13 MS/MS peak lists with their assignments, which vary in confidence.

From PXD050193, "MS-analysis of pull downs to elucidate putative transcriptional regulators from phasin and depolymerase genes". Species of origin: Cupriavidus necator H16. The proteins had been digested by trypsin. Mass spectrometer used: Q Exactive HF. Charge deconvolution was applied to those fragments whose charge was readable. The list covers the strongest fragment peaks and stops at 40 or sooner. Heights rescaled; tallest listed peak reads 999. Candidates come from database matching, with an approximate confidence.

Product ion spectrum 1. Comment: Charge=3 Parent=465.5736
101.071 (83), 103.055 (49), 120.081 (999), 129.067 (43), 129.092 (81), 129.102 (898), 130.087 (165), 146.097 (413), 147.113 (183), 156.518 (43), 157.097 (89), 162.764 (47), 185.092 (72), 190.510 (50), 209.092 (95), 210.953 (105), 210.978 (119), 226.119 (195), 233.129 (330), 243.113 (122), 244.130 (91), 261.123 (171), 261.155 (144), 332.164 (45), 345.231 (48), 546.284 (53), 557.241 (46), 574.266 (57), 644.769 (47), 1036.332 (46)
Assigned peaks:
101.071 Imm-Q
120.081 Imm-F
129.067 int AG
129.102 y(1)-H2O
130.087 y(1)-NH3
146.097 a(1)
147.113 y(1)
233.129 a(2)
243.113 b(2)-H2O
244.130 y(2)-NH3
261.123 b(2)
261.155 y(2)
332.164 b(3)
546.284 y(5)
557.241 b(6)-NH3
574.266 b(6)
Putative peptide: (+26.02)-FSAGQGFKDAVNK
Est. probability: 90%
Alternatives: -
Precursor mass error: -0.0 ppm; Bond coverage: 6 of 12; From protein: DNA-binding protein HU family (hupB3, Q0K1U9); Residues: 79-91; Organism: Cupriavidus necator; Observed mass: 1393.699 Da; Residues whose order the peaks leave open: F1-S2, G4-G6, F7-K8, D9-V11

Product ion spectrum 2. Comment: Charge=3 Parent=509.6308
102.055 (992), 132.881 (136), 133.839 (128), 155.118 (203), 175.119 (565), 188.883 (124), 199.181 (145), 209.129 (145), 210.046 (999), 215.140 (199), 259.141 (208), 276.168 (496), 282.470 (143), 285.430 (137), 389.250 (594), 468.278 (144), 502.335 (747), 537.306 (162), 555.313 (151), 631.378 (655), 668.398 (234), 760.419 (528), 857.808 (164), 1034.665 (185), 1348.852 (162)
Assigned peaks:
102.055 Imm-E
175.119 y(1)
209.129 b(2)-NH3
215.140 int IT
259.141 y(2)-NH3
276.168 y(2)
389.250 y(3)
468.278 b(4)
502.335 y(4)
537.306 b(5)-H2O
555.313 b(5)
631.378 y(5)
668.398 b(6)
760.419 y(6)
Putative peptide: (+26.02)-AKLESLVEELITR
Est. probability: 90%
Alternatives: -
Precursor mass error: -0.6 ppm; Bond coverage: 9 of 12; From protein: Chaperone protein DnaK (dnaK, Q0K757); Residues: 304-316; Organism: Cupriavidus necator; Observed mass: 1525.871 Da; Residues whose order the peaks leave open: A1-E4

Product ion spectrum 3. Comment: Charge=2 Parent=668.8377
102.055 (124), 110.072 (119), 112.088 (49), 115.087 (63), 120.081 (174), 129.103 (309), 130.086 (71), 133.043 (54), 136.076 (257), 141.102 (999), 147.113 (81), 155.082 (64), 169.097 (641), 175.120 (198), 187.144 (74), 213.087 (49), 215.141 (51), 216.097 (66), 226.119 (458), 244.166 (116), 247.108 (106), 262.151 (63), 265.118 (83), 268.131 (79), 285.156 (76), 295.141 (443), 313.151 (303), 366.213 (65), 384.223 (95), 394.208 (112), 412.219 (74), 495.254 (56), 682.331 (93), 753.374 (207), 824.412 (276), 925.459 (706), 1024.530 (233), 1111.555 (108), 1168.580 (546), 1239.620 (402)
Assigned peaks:
112.088 Imm-R-NH3
120.081 Imm-F
133.043 Imm-C(cam)
141.102 a(2)
169.097 b(2)
175.120 y(1)
216.097 int AGS
226.119 b(3)
262.151 y(2)
285.156 a(4)
295.141 b(4)-H2O
313.151 b(4)
384.223 a(5)
394.208 b(5)-H2O
412.219 b(5)
495.254 b(6)-H2O
682.331 y(5)
753.374 y(6)
824.412 y(7)
925.459 y(8)
1024.530 y(9)
1111.555 y(10)
1168.580 y(11)
1239.620 y(12)
Putative peptide: PAGSVTAAC(+57.02)FLSR
Est. probability: 99%
Alternatives: -
Precursor mass error: +0.2 ppm; Bond coverage: 10 of 12; From protein: Probable cytosol aminopeptidase (pepA, Q0K7F5); Residues: 458-470; Organism: Cupriavidus necator; Observed mass: 1335.661 Da; Residues whose order the peaks leave open: C9-L11

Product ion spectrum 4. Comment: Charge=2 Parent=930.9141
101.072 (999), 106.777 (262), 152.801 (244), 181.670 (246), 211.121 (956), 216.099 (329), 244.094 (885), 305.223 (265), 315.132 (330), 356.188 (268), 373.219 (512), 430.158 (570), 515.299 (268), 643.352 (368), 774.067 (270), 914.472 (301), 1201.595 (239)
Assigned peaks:
101.072 a(1)
216.099 a(2)
244.094 b(2)
315.132 b(3)
356.188 y(3)-NH3
373.219 y(3)
430.158 b(4)
515.299 y(5)
643.352 y(7)
914.472 y(10)
1201.595 y(13)
Putative peptide: (+57.02)-ADADTEGTEGVDGAAAPTR
Est. probability: 40%
Alternatives: -
Observed mass: 1859.814 Da

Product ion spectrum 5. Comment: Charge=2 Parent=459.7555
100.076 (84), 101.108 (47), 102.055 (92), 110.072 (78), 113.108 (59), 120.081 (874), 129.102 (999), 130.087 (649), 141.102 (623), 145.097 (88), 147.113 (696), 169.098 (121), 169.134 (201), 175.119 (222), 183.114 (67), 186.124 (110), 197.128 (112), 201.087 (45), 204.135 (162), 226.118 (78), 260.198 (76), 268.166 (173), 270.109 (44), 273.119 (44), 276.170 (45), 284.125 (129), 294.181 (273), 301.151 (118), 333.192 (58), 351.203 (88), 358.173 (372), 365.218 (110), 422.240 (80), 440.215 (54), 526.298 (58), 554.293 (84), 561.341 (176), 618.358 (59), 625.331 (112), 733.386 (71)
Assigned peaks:
101.108 Imm-K
120.081 Imm-F
129.102 y(1)-H2O
130.087 y(1)-NH3
147.113 y(1)
169.134 int PV-CO
186.124 b(1)
197.128 int PV
226.118 b(2)-NH3
268.166 int PVA
270.109 int GDP
276.170 y(2)-H2O
294.181 y(2)
358.173 b(3)
365.218 y(3)
526.298 a(5)
554.293 b(5)
561.341 y(5)
625.331 b(6)
733.386 y(7)
Putative peptide: (+57.02)-KGDPVAFK
Est. probability: 45%
Alternatives: K(+57.02)GDPVAFK, 30%
Positional isomers that this scan does not fully resolve.
Observed mass: 917.496 Da

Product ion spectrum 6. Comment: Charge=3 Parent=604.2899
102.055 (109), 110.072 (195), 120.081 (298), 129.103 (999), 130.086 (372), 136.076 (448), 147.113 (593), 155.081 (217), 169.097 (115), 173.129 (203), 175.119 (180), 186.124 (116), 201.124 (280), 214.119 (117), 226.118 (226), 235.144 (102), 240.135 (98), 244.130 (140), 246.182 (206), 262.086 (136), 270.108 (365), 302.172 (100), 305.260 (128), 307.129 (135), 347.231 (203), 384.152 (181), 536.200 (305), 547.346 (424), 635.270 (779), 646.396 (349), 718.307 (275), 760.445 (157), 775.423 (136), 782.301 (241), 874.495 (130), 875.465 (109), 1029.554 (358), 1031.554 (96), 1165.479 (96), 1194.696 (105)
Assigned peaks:
102.055 Imm-E
129.103 y(1)-H2O
130.086 y(1)-NH3
147.113 y(1)
155.081 int PG
173.129 int SI-CO
186.124 int NV-CO
201.124 int SI
214.119 int NV
226.118 b(2)-H2O
244.130 b(2)
246.182 y(2)
270.108 int PGD
302.172 int SIT
347.231 y(3)
384.152 int PGDN
536.200 b(4)
547.346 y(5)
635.270 b(5)
718.307 b(6)-CH4SO
760.445 y(7)
782.301 b(6)
1029.554 y(10)
Putative peptide: DKEM(+31.99)VM(+15.99)PGDNVSITVK
Est. probability: 90%
Alternatives: -
Precursor mass error: -0.5 ppm; Bond coverage: 9 of 15; From protein: Elongation factor Tu (tuf1, Q0K5Z9); Residues: 349-364; Organism: Cupriavidus necator; Observed mass: 1809.848 Da; Residues whose order the peaks leave open: D1-K2, E3-M4, P7-D9, N10-V11, S12-I13

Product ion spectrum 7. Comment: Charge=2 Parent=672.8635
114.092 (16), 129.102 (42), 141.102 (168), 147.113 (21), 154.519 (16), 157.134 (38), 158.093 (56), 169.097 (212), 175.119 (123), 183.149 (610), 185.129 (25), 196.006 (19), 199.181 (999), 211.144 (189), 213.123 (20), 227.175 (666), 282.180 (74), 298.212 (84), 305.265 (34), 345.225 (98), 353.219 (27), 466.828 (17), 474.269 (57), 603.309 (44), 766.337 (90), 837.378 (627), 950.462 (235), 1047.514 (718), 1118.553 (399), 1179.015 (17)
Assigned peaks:
141.102 int AP-CO
157.134 int IA-CO
158.093 y(1)-NH3
169.097 int AP
175.119 y(1)
183.149 int PI-CO
185.129 int IA
199.181 a(2)
211.144 int PI
227.175 b(2)
282.180 int IAP
298.212 b(3)
345.225 y(3)
353.219 int APIA
474.269 y(4)
603.309 y(5)
766.337 y(6)
837.378 y(7)
950.462 y(8)
1047.514 y(9)
1118.553 y(10)
Putative peptide: LIAPIAM(+31.99)EEGLR
Est. probability: 90%
Alternatives: -
Precursor mass error: +0.4 ppm; Bond coverage: 9 of 11; From protein: Elongation factor Tu (tuf1, Q0K5Z9); Residues: 365-376; Organism: Cupriavidus necator; Observed mass: 1343.712 Da; Residues whose order the peaks leave open: G10-L11

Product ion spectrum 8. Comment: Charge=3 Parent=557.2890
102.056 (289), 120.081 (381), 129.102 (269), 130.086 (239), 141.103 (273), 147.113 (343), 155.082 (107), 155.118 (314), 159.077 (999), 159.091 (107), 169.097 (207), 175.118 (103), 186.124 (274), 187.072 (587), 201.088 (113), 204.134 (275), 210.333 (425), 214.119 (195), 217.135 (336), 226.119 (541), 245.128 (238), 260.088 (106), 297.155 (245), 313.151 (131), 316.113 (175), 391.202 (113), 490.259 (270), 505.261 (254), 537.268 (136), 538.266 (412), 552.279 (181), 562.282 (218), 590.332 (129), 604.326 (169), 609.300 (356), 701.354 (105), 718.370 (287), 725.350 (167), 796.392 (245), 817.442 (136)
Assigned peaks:
120.081 Imm-F
129.102 y(1)-H2O
130.086 y(1)-NH3
147.113 y(1)
226.119 b(2)
260.088 int GDS
297.155 int PGAA
313.151 b(3)
505.261 y(5)
538.266 b(6)
604.326 y(6)
609.300 b(7)
701.354 y(7)-NH3
718.370 y(7)
817.442 y(8)
Putative peptide: (+57.02)-APSPGAAPFVNVGDSVK
Est. probability: 70%
Alternatives: -
Observed mass: 1668.845 Da

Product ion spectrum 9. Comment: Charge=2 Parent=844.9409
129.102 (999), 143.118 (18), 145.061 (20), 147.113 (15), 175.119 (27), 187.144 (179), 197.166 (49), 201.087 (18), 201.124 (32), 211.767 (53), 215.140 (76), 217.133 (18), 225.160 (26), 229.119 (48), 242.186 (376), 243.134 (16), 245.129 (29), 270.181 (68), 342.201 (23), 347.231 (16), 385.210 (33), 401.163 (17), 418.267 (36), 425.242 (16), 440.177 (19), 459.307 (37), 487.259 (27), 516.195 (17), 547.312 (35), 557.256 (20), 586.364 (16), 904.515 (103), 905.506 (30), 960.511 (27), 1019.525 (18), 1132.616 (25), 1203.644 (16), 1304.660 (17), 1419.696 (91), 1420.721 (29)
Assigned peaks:
129.102 a(1)
147.113 y(1)
201.087 int EA
201.124 int SL
215.140 int IE-CO
217.133 int PF-CO
229.119 int LD
242.186 a(2)
243.134 int IE
245.129 int PF
270.181 b(2)
347.231 y(3)
385.210 b(3)
418.267 y(4)
487.259 int PFIE
547.312 y(5)
557.256 b(5)
904.515 y(8)
1019.525 y(9)
1132.616 y(10)
1304.660 y(12)
1419.696 y(13)
Putative peptide: (+57.02)-VLDGDLDPFIEASLK
Est. probability: 75%
Alternatives: -
Observed mass: 1687.867 Da

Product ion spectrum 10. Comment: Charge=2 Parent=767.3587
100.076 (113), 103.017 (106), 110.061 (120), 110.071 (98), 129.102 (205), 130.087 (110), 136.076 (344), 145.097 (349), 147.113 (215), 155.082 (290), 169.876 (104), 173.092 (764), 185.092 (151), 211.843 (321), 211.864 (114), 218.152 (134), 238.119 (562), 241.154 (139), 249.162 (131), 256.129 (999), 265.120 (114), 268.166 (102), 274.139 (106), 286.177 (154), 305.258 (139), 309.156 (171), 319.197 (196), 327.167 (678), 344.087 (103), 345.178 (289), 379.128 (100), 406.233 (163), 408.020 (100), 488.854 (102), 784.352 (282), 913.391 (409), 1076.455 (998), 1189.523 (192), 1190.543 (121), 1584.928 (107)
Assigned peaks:
129.102 y(1)-H2O
130.087 y(1)-NH3
136.076 Imm-Y
145.097 a(2)
147.113 y(1)
155.082 b(2)-H2O
173.092 b(2)
218.152 y(2)
256.129 b(3)-H2O
268.166 int TAL-H2O
274.139 b(3)
286.177 int TAL
319.197 y(3)
327.167 b(4)-H2O
345.178 b(4)
379.128 int SM(+31.99)Q
406.233 y(4)
784.352 y(7)
913.391 y(8)
1076.455 y(9)
1189.523 y(10)
Putative peptide: ATTALYESM(+31.99)QSTAK
Est. probability: 85%
Alternatives: -
Precursor mass error: +0.0 ppm; Bond coverage: 10 of 13; From protein: Phasin (phaP2, Q7WXD2); Residues: 141-154; Organism: Cupriavidus necator; Observed mass: 1532.703 Da; Residues whose order the peaks leave open: A1-T2, S8-Q10

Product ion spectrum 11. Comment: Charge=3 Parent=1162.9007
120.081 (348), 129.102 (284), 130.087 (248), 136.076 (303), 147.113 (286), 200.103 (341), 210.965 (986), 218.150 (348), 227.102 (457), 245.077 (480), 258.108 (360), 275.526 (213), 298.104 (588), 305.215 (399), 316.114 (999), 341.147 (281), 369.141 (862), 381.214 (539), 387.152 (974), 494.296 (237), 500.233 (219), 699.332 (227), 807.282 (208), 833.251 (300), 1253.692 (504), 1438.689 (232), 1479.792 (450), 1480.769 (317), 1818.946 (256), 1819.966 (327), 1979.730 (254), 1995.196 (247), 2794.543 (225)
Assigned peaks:
120.081 Imm-F
129.102 y(1)-H2O
130.087 y(1)-NH3
136.076 Imm-Y
147.113 y(1)
200.103 int QA
218.150 y(2)
227.102 int PE
245.077 b(2)
258.108 int QE
298.104 b(3)-H2O
316.114 b(3)
369.141 b(4)-H2O
381.214 y(3)
387.152 b(4)
494.296 y(4)
500.233 b(5)
699.332 b(7)
1253.692 y(11)
1479.792 y(13)
1818.946 y(16)
Putative peptide: EDAAIQAFAEM(+15.99)AQEFPELPEPHNNLALLYAK
Est. probability: 55%
Alternatives: EDAAIQAFTEMAQDFPELPEPHNNLALLYAK, 35%
Another sequence also explains some of the peaks.
Observed mass: 3485.680 Da

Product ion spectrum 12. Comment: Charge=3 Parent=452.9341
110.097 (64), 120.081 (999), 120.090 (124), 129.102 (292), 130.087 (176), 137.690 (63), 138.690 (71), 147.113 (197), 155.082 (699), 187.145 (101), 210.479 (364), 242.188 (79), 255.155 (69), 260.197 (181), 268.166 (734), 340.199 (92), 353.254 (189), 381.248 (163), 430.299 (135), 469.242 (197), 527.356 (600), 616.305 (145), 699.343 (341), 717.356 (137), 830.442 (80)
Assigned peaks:
120.081 Imm-F
129.102 y(1)-H2O
130.087 y(1)-NH3
147.113 y(1)
155.082 int PG
187.145 y(3)(2+)
242.188 y(2)-H2O
260.197 y(2)
268.166 int LPG
340.199 b(4)
381.248 int LPGL
430.299 y(4)
469.242 b(5)
527.356 y(5)
616.305 b(6)
699.343 b(7)-H2O
717.356 b(7)
830.442 b(8)
Putative peptide: (+26.02)-KGAGEFTLPGLLK
Est. probability: 75%
Alternatives: -
Observed mass: 1355.780 Da

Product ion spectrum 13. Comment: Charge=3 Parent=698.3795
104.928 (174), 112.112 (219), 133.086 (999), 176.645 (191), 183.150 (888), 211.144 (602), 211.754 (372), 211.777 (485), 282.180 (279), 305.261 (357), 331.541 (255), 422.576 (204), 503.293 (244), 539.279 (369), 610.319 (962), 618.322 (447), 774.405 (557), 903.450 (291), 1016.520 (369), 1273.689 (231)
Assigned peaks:
112.112 a(1)
183.150 a(2)
211.144 b(2)
282.180 b(3)
503.293 y(5)
539.279 b(5)
610.319 b(6)
618.322 y(6)
774.405 y(8)
903.450 y(9)
1016.520 y(10)
Putative peptide: (+26.02)-LAAEQAVASPLLEGVDLSGAR
Est. probability: 40%
Alternatives: -
Observed mass: 2092.117 Da